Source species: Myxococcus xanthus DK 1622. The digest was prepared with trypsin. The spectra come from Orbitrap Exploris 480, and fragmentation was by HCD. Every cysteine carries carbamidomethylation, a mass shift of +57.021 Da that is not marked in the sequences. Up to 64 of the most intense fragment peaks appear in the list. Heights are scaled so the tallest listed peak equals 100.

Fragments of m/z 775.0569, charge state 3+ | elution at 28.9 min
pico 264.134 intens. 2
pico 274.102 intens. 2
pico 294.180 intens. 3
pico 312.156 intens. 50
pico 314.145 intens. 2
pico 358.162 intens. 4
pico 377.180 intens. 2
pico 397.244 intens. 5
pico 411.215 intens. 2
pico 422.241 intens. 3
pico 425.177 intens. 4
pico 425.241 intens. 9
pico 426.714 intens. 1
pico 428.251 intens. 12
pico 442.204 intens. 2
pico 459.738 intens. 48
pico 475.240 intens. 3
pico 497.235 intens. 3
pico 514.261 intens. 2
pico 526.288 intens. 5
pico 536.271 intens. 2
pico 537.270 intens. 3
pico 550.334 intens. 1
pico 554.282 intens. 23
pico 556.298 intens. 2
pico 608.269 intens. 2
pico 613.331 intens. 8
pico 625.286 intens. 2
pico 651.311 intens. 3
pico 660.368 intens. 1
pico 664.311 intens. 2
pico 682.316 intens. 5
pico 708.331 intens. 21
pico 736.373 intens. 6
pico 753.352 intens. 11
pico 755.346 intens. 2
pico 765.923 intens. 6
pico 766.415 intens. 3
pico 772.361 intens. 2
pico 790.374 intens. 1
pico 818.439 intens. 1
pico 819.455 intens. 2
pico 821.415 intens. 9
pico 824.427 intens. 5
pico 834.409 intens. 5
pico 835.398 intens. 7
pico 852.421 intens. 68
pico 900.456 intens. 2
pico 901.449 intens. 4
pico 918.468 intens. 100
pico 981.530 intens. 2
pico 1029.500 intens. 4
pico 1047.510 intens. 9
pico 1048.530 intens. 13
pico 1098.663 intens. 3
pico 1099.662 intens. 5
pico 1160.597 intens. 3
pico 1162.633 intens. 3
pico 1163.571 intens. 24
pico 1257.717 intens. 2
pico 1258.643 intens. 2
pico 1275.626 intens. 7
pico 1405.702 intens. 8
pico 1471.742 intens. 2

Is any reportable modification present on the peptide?
Affirmative: cyclisation to pyroglutamate on the N-terminus.

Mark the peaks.
294.180 y2 +FK; 422.241 y3 +Q; 537.270 y4 +D; 651.311 y5 +N; 708.331 y6 +G; 821.415 y7 +L; 411.215 y7^2; 918.468 y8 +P; 459.738 y8^2; 1047.510 y9 +E; 1160.597 y10 +L; 1275.626 y11 +D; 1471.742 y13 +PV; 736.373 y13^2; 425.177 b4; 682.316 b6 +KE; 753.352 b7 +A; 377.180 b7^2; 852.421 b8 +V; 426.714 b8^2; 475.240 b9^2 +P; 1163.571 b11 +VD; 1405.702 b13 +LE; 900.456 y8-18; 901.449 y8-17; 1029.500 y9-18; 664.311 b6-18; 834.409 b8-18; 835.398 b8-17; 1258.643 b12-18; 824.427 a8; 312.156 PVD internal; 314.145 QGQ internal; 358.162 DLE internal; 425.241 PVDL internal; 428.251 KEAV internal; 497.235 PLGND internal; 554.282 PVDLE internal

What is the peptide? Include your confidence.
- (-17.03)-QQGQKEAVPVDLEPLGNDQFK (0.99)

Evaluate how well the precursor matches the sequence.
Expected m/z 775.0570; deviation -0.1 ppm.

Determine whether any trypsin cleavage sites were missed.
1 skipped, after K5.

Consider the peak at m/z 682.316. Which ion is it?
m/z 682.316 is b6: the first 6 residues (QQGQKE), charge 1+.